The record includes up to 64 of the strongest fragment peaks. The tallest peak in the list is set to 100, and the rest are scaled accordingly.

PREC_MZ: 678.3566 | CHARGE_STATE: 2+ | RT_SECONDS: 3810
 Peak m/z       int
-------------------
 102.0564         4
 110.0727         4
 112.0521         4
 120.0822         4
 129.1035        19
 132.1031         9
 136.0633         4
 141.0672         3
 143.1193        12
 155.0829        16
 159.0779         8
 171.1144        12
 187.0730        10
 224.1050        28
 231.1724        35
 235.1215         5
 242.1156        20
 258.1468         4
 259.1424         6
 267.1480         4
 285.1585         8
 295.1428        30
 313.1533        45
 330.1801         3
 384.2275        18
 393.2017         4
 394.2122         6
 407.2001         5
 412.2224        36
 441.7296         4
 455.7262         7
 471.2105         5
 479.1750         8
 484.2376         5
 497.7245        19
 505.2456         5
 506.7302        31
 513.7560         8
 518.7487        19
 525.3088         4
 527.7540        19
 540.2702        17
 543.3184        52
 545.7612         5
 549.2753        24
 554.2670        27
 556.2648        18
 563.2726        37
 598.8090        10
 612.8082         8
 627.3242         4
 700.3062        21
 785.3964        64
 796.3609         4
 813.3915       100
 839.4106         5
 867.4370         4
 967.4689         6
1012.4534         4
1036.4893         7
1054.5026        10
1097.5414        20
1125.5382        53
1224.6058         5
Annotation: 132.1031 [y1], 231.1724 [y2], 543.3184 [y6], 187.0730 [b2], 700.3062 [b7], 813.3915 [b8], 407.2001 [b8²⁺], 455.7262 [b9²⁺], 967.4689 [b10], 484.2376 [b10²⁺], 1054.5026 [b11], 527.7540 [b11²⁺], 1125.5382 [b12], 563.2726 [b12²⁺], 1224.6058 [b13], 612.8082 [b13²⁺], 525.3088 [y6-H2O], 796.3609 [b8-NH3], 1036.4893 [b11-H2O], 518.7487 [b11-H2O²⁺], 554.2670 [b12-H2O²⁺], 159.0779 [a2], 785.3964 [a8], 1097.5414 [a12], 143.1193 [internal AV-CO], 155.0829 [internal PG], 171.1144 [internal AV], 224.1050 [internal PGS-H2O], 242.1156 [internal PGS], 258.1468 [internal SAV], 285.1585 [internal GNI], 313.1533 [internal PGSA], 412.2224 [internal PGSAV], 102.0564 [E immonium]
Suggested sequence: GEEGRGNIPGSAVL
Probability: 0.99
Other candidates: none close
Modified residues: none
Molecular formula: C56H94N18O21
Bond coverage: 8 of 13
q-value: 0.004
From protein: Peptidyl-prolyl cis-trans isomerase FKBP9 (FKBP9, O95302)
Position in protein: 342-355
Organism: Homo sapiens
Precursor neutral mass: 1354.699 Da
Stretches of unproven order: G1-E2, E3-N7

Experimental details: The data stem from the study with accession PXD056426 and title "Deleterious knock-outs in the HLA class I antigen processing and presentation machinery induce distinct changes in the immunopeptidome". The sample under study is from Homo sapiens. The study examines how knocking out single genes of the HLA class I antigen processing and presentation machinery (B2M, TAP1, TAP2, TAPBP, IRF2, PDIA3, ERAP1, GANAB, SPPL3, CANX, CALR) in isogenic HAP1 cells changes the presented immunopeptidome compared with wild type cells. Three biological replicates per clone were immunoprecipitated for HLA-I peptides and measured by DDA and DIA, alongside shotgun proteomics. Recorded for this sample: strain: HAP1; material: cultured cells; extract: HLA class I immunopeptides (W6/32 immunoprecipitation). These peptides were analyzed without prior protease digestion. Fragmentation was carried out by HCD, with Q Exactive HF as the instrument.